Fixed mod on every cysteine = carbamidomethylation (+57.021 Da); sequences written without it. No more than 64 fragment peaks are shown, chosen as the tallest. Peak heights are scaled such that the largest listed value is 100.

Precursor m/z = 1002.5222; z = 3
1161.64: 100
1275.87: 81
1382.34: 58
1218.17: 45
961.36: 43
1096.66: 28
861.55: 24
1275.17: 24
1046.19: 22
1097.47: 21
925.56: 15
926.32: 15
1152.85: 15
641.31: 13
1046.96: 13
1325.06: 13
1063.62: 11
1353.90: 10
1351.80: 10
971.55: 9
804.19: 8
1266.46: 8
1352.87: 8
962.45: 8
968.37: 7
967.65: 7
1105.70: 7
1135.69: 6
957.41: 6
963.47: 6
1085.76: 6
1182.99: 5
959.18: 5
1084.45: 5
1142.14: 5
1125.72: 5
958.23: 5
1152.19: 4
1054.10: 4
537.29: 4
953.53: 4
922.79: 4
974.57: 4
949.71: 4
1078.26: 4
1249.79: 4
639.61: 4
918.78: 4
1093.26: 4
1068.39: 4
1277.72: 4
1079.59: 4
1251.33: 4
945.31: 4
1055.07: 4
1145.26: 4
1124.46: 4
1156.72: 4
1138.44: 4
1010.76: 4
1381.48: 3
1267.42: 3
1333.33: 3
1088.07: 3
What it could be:
1. DQGGVDIETVAAENPSAIIKRSLPNSPNL | probable
Theoretical neutral mass: 3004.5465 Da; Mass error: -0.6 ppm; Share of listed intensity explained: 24%; Bonds covered: 10 of 28; From protein: Succinate--CoA ligase [ADP-forming] subunit beta, mitochondrial (SPCC1620.08, O94415)
Fragment annotation: y6 (641.31), y10 (1125.72), y12 (1351.80), y15++ (804.19), y17++ (925.56), y18++ (961.36), y20++ (1046.19), y21++ (1096.66), y24++ (1275.17), y25++ (1325.06), b12 (1156.72), y12 M+1 (1352.87)

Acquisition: organism=Schizosaccharomyces pombe OY26. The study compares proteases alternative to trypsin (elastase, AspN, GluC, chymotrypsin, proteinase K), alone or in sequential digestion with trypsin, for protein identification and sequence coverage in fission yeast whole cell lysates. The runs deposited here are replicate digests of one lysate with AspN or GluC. Experimental condition: strain: oy26; material: whole cell lysate; extract: in-gel digest with AspN. Enzyme: Asp-N. The instrument in this experiment was LTQ Orbitrap Elite; ions were fragmented by CID. MS2 resolution: low (0.5 m/z tolerance).